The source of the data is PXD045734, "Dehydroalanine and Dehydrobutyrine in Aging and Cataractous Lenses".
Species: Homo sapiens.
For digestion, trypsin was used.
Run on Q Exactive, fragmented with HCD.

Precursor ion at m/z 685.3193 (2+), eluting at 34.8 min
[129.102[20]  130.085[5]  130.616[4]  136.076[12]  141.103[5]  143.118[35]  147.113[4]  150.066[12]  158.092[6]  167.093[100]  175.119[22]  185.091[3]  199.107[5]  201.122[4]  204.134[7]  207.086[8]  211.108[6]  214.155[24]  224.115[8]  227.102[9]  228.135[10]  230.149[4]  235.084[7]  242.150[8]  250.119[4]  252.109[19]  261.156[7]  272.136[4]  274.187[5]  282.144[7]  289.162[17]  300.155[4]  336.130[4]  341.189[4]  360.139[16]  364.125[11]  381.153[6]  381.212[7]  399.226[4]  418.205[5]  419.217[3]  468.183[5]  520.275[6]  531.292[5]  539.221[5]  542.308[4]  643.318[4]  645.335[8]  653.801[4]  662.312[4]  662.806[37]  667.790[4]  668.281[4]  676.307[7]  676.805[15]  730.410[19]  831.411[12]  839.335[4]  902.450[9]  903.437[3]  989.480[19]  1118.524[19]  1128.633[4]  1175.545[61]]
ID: [Carbamidomethyl]-HGESAWNLENR, probability 0.65; H[Carbamidomethyl]GESAWNLENR, probability 0.25
Positional isomers that this scan does not fully resolve.
Protein match: Phosphoglycerate mutase 1 (PGAM1, P18669)
Taxon: Homo sapiens
Observed mass: 1368.624 Da
Annotation for the leading candidate: y(1)-NH3 at 158.092; a(1) at 167.093; y(1) at 175.119; a(2) at 224.115; NL internal at 228.135; b(2) at 252.109; y(2)-NH3 at 272.136; y(2) at 289.162; b(3) at 381.153; y(3) at 418.205; b(4) at 468.183; y(4) at 531.292; b(5) at 539.221; y(5) at 645.335; prec-H2O(2+) at 676.307; prec-NH3(2+) at 676.805; y(6) at 831.411; y(7) at 902.450; y(8) at 989.480; y(9) at 1118.524; y(10) at 1175.545